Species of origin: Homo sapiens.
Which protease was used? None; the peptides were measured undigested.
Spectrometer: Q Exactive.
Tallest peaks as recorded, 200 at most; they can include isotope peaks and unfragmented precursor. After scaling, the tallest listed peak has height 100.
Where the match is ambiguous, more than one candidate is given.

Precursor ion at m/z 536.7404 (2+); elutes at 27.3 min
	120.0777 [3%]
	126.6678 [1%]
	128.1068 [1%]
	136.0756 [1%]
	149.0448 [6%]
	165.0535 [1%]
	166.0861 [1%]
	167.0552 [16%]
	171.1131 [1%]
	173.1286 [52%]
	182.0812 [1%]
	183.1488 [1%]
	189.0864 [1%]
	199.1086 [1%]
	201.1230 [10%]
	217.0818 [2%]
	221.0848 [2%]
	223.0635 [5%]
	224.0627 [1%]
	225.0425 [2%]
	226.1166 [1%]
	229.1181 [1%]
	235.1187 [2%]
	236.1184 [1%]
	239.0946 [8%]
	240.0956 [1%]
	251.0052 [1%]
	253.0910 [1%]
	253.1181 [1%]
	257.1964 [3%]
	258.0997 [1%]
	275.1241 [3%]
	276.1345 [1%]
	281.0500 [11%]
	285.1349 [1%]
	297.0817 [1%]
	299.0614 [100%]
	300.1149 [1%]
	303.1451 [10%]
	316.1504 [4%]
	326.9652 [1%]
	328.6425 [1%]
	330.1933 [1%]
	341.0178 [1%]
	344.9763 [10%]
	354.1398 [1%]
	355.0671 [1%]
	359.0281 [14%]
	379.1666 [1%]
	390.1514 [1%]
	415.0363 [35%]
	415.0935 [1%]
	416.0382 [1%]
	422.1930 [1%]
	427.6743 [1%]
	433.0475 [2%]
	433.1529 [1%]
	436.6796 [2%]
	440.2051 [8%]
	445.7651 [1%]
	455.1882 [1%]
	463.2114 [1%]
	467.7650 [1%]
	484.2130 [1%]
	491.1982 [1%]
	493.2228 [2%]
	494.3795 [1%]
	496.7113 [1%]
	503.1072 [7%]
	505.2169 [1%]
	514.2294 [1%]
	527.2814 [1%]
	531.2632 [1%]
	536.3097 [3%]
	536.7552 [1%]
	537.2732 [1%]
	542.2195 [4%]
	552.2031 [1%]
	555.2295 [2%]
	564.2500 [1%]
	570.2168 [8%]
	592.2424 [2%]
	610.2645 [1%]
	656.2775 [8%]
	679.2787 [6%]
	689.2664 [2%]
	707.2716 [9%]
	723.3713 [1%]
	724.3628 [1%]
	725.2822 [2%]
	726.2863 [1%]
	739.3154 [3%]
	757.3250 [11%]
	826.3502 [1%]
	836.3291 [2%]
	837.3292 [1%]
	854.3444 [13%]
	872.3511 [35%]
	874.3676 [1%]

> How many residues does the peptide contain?
Residues: 9.

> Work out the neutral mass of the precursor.
Neutral mass = 2 × (m/z − 1.00728) = 1071.466 Da.

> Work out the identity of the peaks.
166.0861 y1 +F, 303.1451 y2 +H, 440.2051 y3 +H, 555.2295 y4 +D, 656.2775 y5 +T, 328.6425 y5^2+, 757.3250 y6 +T, 379.1666 y6^2+, 872.3511 y7 +D, 436.6796 y7^2+, 493.2228 y8^2+ +L, 201.1230 b2 +SL, 316.1504 b3 +D, 285.1349 y2-H2O, 422.1930 y3-H2O, 739.3154 y6-H2O, 854.3444 y7-H2O, 427.6743 y7-H2O^2+, 484.2130 y8-H2O^2+, 173.1286 a2, 354.1398 int TDH, 390.1514 int DHH, 433.1529 int DTTD, 455.1882 int TTDH, 491.1982 int TDHH

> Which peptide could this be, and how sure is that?
SLDTTDHHF
Reliability: 0.99